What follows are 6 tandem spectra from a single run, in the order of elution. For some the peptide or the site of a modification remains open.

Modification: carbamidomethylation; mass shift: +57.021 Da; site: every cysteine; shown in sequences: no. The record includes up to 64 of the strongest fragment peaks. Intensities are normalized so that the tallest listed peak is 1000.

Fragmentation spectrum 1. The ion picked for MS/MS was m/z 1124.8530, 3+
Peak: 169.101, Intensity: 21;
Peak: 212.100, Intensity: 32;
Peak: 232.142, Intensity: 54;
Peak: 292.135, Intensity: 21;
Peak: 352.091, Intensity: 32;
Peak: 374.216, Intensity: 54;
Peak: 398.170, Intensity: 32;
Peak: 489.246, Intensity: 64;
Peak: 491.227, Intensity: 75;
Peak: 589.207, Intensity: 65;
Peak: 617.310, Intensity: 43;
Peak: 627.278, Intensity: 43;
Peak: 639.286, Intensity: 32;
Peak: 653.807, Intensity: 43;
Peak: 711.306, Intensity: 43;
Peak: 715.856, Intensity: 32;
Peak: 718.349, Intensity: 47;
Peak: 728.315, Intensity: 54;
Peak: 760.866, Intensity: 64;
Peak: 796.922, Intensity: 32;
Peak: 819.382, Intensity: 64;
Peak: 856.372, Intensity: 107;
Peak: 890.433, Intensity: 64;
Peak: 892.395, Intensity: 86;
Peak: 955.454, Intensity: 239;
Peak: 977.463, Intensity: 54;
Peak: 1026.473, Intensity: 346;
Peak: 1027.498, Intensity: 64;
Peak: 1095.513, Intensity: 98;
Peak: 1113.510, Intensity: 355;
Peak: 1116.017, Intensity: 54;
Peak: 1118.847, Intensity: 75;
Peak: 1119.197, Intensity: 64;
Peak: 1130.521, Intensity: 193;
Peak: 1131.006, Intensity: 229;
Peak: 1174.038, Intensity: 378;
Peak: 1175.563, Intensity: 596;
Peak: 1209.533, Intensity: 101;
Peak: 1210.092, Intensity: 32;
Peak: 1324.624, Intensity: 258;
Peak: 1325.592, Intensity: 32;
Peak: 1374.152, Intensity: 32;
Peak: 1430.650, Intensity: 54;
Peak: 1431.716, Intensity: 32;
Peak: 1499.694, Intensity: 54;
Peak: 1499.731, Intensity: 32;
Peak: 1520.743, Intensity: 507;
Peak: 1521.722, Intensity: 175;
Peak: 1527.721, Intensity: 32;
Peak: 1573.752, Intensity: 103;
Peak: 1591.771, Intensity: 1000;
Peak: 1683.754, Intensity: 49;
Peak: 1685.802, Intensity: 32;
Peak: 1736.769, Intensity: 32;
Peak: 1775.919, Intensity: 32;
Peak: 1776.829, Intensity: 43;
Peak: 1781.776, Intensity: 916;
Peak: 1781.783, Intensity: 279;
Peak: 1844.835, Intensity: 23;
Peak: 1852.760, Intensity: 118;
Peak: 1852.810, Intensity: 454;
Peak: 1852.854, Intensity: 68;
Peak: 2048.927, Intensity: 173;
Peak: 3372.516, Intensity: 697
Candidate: APANDSATQVASPNPVAPSS[Phospho]PSAPTSATTQDAAGR
Probability correct: 0.85
Alternatives: APANDSATQVASPNPVAPSSPS[Phospho]APTSATTQDAAGR (prob. 0.05)
Positional isomers that this scan does not fully resolve.
Elemental formula: C135H219N42O57P
Theoretical neutral mass: 3371.5267 Da
Mass error: +3.1 ppm
Residues whose order the peaks leave open: A1-A7, P13-N14, P15-V16, P18-S20, P21-A23, P24-T25, G34-R35
Fragment ions, assuming the first: {"232.142": "y2", "352.091": "internal PSS[Phospho]", "374.216": "y4", "398.170": "internal PAND", "489.246": "y5", "617.310": "y6", "627.278": "b7", "711.306": "b8-NH3", "715.856": "y15++", "718.349": "y7", "728.315": "b8", "819.382": "y8", "856.372": "b9", "890.433": "y9", "955.454": "b10", "977.463": "y10", "1026.473": "b11", "1095.513": "b12-H2O", "1113.510": "b12", "1118.847": "precursor-H2O+++", "1130.521": "y23++", "1174.038": "y24++", "1175.563": "y12", "1209.533": "y25++", "1210.092": "y26-H3PO4++", "1324.624": "b14", "1499.694": "y16-H3PO4", "1520.743": "b16", "1573.752": "b17-H2O", "1591.771": "b17", "1781.776": "y18", "1852.810": "y19", "2048.927": "y21"}

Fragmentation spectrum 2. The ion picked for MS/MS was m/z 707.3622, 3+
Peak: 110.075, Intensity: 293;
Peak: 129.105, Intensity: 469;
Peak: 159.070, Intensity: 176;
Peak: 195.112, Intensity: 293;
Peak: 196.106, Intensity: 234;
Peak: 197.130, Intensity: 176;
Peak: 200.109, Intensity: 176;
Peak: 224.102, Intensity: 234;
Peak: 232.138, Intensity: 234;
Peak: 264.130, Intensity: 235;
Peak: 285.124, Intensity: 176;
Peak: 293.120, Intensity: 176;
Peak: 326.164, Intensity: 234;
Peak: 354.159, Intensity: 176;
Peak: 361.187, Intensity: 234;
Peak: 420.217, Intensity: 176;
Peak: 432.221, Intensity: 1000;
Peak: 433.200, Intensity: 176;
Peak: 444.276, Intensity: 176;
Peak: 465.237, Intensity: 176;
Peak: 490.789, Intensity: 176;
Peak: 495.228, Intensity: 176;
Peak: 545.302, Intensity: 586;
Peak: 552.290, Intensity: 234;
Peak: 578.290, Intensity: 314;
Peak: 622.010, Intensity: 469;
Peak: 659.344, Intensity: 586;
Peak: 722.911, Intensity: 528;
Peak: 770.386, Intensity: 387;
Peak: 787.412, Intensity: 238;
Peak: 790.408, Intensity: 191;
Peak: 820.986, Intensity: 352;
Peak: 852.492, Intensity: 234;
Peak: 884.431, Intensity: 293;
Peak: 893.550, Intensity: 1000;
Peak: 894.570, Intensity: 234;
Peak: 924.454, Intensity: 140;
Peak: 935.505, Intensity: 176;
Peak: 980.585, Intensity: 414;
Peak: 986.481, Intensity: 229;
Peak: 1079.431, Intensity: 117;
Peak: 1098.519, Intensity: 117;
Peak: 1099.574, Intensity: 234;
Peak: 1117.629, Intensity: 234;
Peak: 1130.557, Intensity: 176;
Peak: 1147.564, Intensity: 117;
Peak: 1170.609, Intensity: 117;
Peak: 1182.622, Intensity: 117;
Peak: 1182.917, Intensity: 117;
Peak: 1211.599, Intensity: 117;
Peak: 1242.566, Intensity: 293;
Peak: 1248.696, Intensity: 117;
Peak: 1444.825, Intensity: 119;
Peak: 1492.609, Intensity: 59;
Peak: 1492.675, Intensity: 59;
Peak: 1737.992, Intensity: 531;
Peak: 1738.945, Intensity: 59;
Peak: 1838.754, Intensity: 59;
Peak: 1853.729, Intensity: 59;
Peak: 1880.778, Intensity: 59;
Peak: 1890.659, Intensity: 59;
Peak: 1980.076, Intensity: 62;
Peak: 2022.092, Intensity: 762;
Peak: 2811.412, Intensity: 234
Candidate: ASGS[Phospho]PPVPVMHSPPRPVTVK
Probability correct: 0.70
Alternatives: AS[Phospho]GSPPVPVMHSPPRPVTVK (prob. 0.20)
Positional isomers that this scan does not fully resolve.
Fragment ions, assuming the first: {"285.124": "b4-H3PO4", "490.789": "y9++", "578.290": "b7-H3PO4", "722.911": "y13++", "893.550": "y8", "980.585": "y9", "1117.629": "y10", "1248.696": "y11", "1444.825": "y13", "1737.992": "y16"}

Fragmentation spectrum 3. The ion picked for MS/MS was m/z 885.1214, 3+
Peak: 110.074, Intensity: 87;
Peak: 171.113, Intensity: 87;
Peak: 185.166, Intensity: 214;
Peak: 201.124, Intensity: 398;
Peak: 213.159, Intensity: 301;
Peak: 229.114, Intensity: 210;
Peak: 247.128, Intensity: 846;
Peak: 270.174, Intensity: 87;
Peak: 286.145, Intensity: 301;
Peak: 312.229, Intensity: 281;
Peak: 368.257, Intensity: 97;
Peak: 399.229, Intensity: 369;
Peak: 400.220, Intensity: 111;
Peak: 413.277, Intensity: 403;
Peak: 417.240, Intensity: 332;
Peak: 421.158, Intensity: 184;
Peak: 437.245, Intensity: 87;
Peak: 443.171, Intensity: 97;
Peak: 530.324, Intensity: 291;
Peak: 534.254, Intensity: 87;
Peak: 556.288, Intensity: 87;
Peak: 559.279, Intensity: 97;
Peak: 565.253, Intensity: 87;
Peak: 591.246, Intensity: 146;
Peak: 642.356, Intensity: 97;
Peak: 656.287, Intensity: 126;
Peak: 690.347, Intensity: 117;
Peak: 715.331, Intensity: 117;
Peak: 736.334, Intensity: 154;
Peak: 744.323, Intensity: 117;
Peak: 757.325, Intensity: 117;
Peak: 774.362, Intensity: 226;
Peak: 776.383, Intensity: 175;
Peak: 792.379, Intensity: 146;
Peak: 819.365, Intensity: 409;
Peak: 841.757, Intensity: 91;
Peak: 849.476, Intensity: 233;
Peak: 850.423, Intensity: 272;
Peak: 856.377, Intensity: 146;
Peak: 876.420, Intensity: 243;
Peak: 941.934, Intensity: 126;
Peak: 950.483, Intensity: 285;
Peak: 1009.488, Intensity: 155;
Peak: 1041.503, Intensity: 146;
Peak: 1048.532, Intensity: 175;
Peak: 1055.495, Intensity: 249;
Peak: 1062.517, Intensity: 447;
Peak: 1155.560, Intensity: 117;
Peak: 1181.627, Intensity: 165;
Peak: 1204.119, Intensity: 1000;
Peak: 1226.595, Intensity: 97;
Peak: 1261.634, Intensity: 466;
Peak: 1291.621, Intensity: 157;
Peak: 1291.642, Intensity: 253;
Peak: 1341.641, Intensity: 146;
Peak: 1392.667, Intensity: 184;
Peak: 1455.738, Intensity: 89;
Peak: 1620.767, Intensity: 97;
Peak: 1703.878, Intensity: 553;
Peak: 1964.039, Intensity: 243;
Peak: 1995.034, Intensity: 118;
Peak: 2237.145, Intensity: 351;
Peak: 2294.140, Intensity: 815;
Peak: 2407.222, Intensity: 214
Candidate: VLVTPGQCNVLTVHNAPYCLGLDI
Probability correct: 0.90
Elemental formula: C117H189N31O35S2
Theoretical neutral mass: 2652.3404 Da
Mass error: +0.7 ppm
Residues whose order the peaks leave open: V1-L2, P5-L11, T12-A16, P17-Y18
Fragment ions: {"171.113": "internal LG", "185.166": "a2", "201.124": "internal VT", "213.159": "b2", "229.114": "y2-H2O", "247.128": "y2", "312.229": "b3", "399.229": "y4-H2O", "413.277": "b4", "417.240": "y4", "421.158": "internal PYC", "443.171": "internal PGQC", "530.324": "y5", "656.287": "internal PGQCNV", "690.347": "y6", "950.483": "y8", "1062.517": "b19++", "1181.627": "b11", "1204.119": "b22++", "1261.634": "b23++", "1703.878": "b16", "1964.039": "b18", "2237.145": "b20", "2294.140": "b21", "2407.222": "b22"}

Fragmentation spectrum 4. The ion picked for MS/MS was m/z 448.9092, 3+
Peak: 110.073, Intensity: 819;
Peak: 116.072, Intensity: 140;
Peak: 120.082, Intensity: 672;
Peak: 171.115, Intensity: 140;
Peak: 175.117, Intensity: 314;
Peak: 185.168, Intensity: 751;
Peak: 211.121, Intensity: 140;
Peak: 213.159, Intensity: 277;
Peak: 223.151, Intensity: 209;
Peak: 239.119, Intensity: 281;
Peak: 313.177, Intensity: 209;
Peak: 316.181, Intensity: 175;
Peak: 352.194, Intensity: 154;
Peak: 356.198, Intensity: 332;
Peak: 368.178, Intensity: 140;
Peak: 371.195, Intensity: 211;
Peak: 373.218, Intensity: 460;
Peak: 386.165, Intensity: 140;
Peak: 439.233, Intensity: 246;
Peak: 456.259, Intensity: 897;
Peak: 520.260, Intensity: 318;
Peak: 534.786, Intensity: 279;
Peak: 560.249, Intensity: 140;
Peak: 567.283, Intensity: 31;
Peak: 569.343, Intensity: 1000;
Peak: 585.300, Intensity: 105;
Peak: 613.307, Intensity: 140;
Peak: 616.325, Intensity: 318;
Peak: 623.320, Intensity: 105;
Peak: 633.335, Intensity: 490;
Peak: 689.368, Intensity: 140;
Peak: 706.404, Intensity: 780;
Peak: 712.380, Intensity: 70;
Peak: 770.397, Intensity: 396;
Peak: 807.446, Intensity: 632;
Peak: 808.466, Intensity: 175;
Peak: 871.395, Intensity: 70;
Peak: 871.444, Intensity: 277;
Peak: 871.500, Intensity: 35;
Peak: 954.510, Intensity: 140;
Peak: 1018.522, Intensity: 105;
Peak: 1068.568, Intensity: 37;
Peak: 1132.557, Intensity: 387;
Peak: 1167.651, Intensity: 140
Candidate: LVNFTHIM[Oxidation]PTR
Probability correct: 0.50
Alternatives: LVNFTHLM[Oxidation]PTR (prob. 0.50)
Mass alone cannot separate the I and L versions.
Fragment ions, assuming the first: {"110.073": "immonium H", "120.082": "immonium F", "175.117": "y1", "185.168": "a2", "213.159": "b2", "356.198": "y3-NH3", "373.218": "y3", "456.259": "b4-H2O", "520.260": "y4", "569.343": "y5-CH4SO", "616.325": "y10++", "633.335": "y5", "706.404": "y6-CH4SO", "712.380": "b6", "770.397": "y6", "807.446": "b7-H2O", "871.444": "y7", "954.510": "y8-CH4SO", "1018.522": "y8", "1132.557": "y9"}

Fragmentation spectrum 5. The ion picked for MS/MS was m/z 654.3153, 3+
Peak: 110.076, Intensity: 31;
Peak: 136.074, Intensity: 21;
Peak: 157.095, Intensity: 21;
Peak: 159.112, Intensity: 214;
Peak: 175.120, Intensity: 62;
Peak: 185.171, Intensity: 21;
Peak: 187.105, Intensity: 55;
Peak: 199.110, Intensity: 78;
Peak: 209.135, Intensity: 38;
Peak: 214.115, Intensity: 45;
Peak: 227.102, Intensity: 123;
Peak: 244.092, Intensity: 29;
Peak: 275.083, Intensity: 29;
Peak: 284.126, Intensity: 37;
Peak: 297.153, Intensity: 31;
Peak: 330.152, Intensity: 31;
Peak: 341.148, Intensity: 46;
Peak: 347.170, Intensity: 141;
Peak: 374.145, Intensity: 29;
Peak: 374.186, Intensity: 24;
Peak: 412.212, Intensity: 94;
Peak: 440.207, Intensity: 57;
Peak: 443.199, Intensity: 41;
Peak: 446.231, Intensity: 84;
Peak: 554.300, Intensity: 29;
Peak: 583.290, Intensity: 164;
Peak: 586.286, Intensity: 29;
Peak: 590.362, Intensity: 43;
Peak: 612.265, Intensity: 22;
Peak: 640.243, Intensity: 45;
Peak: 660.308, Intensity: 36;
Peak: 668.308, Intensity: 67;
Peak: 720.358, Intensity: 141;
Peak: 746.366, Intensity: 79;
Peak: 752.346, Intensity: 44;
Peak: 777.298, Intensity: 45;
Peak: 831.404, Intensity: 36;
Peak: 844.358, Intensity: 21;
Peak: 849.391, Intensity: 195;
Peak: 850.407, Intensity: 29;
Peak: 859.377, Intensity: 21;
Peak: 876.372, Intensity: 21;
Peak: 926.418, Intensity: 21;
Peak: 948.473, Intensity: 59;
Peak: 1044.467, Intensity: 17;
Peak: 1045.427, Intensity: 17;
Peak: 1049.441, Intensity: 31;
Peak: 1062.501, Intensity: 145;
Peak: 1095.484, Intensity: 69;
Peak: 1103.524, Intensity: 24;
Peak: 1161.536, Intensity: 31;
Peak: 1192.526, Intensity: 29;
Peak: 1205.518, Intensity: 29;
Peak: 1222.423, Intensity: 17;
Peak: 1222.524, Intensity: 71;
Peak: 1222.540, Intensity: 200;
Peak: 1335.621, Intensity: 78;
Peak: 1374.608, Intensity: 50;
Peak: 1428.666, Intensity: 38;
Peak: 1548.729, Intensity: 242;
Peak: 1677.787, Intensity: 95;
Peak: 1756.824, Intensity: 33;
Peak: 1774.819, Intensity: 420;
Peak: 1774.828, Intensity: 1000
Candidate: SVPEGGVICNVEHHVGDR
Probability correct: 0.99
Elemental formula: C81H129N27O28S
Theoretical neutral mass: 1959.9221 Da
Mass error: +1.0 ppm
Residues whose order the peaks leave open: S1-V2, G6-V7, G16-D17
Fragment ions: {"159.112": "a2", "175.120": "y1", "187.105": "b2", "227.102": "internal PE", "244.092": "internal EGG", "284.126": "internal PEG", "347.170": "y3", "446.231": "y4", "583.290": "y5", "668.308": "y11++", "720.358": "y6", "746.366": "y13++", "849.391": "y7", "948.473": "y8", "1062.501": "y9", "1205.518": "y10-NH3", "1222.540": "y10", "1335.621": "y11", "1548.729": "y14", "1677.787": "y15", "1756.824": "y16-H2O", "1774.828": "y16"}

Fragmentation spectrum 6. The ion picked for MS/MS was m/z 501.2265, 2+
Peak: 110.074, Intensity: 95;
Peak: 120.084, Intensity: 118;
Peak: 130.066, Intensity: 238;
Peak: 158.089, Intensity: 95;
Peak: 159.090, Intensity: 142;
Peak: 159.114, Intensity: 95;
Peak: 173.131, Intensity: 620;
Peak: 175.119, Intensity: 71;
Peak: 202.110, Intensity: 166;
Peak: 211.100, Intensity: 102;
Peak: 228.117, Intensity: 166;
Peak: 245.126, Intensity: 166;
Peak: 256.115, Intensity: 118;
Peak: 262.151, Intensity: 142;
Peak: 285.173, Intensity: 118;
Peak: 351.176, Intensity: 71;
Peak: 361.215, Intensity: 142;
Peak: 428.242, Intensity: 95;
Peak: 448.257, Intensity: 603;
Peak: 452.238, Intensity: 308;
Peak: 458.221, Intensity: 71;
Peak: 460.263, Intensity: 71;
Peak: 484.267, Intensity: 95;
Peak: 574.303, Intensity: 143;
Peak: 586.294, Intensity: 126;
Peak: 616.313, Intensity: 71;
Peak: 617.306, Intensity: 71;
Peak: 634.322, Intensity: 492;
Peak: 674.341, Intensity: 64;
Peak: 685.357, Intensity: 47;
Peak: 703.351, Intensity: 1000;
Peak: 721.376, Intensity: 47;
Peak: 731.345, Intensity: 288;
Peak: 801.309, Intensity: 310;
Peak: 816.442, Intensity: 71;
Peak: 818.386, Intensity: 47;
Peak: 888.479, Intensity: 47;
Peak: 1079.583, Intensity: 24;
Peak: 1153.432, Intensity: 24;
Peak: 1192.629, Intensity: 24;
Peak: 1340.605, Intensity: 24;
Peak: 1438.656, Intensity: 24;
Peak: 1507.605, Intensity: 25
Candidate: SLS[Phospho]WSVSR
Probability correct: 0.95
Elemental formula: C40H65N12O16P
Theoretical neutral mass: 1000.4379 Da
Mass error: +0.5 ppm
Residues whose order the peaks leave open: S1-S3
Fragment ions: {"159.090": "immonium W", "173.131": "a2", "175.119": "y1", "245.126": "y2-NH3", "262.151": "y2", "361.215": "y3", "448.257": "y4", "452.238": "precursor-H3PO4++", "616.313": "y5-H2O", "617.306": "y5-NH3", "634.322": "y5", "703.351": "y6-H3PO4", "816.442": "y7-H3PO4"}

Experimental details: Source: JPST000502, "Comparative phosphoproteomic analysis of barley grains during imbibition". The study asks how after-ripening, which reduces grain dormancy, changes phosphosignaling in barley embryos during water imbibition. Freshly harvested and after-ripened half-grains were imbibed for 0, 1, 3 and 10 h, and the phosphoproteomes of the dissected embryos were compared. Sample details: organism: Hordeum vulgare; strain: Golden Promise; material: embryo; extract: phosphopeptide enrichment (HAMMOC, titania). The digesting enzyme was trypsin. Data acquired on TripleTOF 5600.